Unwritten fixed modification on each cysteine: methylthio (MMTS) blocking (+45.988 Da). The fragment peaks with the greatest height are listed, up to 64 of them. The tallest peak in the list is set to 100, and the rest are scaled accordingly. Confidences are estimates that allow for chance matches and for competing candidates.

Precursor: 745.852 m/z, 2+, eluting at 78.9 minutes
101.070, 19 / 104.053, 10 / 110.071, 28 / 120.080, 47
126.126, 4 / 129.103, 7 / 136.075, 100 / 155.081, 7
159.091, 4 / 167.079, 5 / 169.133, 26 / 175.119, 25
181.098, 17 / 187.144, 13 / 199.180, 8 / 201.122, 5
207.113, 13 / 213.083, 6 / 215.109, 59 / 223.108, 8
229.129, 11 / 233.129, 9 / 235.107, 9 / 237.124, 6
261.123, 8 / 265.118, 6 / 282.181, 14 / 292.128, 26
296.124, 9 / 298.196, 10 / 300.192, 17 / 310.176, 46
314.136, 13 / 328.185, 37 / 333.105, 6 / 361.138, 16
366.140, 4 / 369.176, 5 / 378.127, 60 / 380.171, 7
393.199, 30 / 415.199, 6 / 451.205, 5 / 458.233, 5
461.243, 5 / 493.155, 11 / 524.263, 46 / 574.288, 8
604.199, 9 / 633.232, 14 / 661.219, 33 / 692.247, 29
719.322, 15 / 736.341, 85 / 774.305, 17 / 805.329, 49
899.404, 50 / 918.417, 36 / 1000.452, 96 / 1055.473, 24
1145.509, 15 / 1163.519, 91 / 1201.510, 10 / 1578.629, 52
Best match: (ac)-ATLYTYPDYWR, probability 0.99
Modified residues: acetylation on the N-terminus | Elemental formula: C72H95N15O20 | Monoisotopic mass: 1489.6878 Da | Backbone bonds with an ion: 6 of 10 | Observed mass: 1489.689 Da
Interpreted peaks:
136.075  imm(Y)
1000.452  y7
1163.519  y8
736.341  y5
899.404  y6
524.263  y3
310.176  b3-H2O
328.185  b3
175.119  y1
300.192  a3
1145.509  y8-H2O
719.322  y5-NH3
233.129  int. YP-CO
574.288  b5-H2O
261.123  int. YP
265.118  int. YT
237.124  int. YT-CO
159.091  imm(W)

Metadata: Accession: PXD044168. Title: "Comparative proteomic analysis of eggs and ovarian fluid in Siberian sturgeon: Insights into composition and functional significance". Derived from Acipenser baerii. The digestion used trypsin. Instrument = Orbitrap Exploris 480.